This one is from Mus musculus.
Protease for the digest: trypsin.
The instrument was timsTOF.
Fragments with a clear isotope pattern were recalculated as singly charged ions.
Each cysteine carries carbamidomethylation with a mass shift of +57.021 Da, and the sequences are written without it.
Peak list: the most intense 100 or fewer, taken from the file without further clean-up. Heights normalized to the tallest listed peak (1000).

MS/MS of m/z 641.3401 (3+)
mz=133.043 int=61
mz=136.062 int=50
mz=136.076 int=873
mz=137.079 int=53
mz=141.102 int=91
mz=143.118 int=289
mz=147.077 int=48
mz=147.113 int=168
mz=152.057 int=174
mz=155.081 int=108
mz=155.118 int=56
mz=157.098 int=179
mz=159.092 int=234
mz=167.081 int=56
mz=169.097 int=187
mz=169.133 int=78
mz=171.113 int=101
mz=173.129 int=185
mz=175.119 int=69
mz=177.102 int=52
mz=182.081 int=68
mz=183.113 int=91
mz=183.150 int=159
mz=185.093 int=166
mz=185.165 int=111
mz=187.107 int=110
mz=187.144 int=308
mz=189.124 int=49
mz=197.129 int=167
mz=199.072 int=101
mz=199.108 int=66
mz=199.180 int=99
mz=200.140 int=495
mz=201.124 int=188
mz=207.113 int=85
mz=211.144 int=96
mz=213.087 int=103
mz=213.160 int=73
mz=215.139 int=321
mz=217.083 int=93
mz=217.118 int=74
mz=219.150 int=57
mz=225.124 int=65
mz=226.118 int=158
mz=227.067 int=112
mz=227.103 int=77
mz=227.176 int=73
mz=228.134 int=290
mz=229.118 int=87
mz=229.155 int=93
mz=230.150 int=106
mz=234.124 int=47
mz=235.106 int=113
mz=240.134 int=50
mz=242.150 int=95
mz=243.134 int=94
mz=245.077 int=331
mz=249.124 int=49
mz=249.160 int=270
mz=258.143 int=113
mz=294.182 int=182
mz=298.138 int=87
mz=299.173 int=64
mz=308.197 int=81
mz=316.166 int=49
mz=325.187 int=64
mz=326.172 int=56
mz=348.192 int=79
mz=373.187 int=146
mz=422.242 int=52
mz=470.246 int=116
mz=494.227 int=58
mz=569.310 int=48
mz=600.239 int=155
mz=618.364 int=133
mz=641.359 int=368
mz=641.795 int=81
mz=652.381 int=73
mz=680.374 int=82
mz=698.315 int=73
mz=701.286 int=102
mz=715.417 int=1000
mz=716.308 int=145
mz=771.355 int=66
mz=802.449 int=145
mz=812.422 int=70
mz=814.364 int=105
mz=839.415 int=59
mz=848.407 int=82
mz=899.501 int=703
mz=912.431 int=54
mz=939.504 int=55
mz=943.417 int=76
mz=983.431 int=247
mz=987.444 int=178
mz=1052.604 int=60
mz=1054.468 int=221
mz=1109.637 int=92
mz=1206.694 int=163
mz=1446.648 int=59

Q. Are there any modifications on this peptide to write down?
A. No, there is none to report.

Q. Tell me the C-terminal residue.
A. Lysine (K).

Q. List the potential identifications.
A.
1) EDVPAFGPPLPSPPVFQK 0.99

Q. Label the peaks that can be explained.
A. y1 147.113; a2 217.083; b2-H2O 227.067; b2 245.077; y2-NH3 258.143; PPV internal 294.182; PPL internal 308.197; PAF internal 316.166; PAFG internal 373.187; y3 422.242; PAFGP internal 470.246; b5-H2O 494.227; PPVFQ internal 569.310; y5 618.364; b7-H2O 698.315; y6 715.417; y7 802.449; y8 899.501; y10 1109.637; y11 1206.694

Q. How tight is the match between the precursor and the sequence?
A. Using the theoretical m/z of 641.3401, one obtains an error of 0.0 ppm.

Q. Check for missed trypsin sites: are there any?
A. Zero missed sites.

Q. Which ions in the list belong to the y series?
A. y1, y3, y5, y6, y7, y8, y10 and y11.